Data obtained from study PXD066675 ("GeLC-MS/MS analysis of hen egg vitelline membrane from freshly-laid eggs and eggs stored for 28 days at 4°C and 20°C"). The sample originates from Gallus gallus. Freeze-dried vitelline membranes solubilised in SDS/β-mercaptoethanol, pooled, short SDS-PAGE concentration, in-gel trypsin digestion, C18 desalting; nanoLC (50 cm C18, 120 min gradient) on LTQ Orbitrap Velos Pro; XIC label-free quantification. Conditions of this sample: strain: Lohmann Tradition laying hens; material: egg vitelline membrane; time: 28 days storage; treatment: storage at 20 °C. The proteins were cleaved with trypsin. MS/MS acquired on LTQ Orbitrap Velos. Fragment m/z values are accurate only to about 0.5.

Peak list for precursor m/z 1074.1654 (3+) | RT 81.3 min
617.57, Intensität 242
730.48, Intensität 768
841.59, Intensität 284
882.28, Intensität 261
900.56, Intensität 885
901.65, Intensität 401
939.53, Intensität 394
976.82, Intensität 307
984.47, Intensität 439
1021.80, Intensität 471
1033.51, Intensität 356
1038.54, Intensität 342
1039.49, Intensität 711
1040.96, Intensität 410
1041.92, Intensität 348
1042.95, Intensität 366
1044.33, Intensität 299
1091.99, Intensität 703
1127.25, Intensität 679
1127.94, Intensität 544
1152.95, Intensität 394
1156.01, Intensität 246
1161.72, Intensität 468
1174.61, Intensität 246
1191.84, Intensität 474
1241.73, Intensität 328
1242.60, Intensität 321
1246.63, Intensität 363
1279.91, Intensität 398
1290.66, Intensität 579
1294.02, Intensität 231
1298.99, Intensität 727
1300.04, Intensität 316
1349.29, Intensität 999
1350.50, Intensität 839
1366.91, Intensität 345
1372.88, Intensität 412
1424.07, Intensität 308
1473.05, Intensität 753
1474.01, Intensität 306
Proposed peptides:
- FESNFNTQATNRNTD(cam)GSTDYGILQINSR, 0.50
- FESNFNTQATNRNTDGSTD(cam)YGILQINSR, 0.15
These differ only in where the modification sits.
Neutral mass: 3219.474 Da
Peaks accounted for for the leading candidate: y5 = 617.57, y6 = 730.48, y8 = 900.56, y8 iso1 = 901.65, y17 2+ = 984.47, b18 2+ = 1021.80, b9 = 1039.49, y18 2+ = 1040.96, y19 2+ = 1091.99, y20 2+ = 1127.25, y22 2+ = 1241.73, y11 = 1279.91, b23-H2O 2+ or b23-NH3 2+ = 1294.02, y23 2+ = 1298.99, b24 2+ or y12 = 1366.91, y26 2+ = 1473.05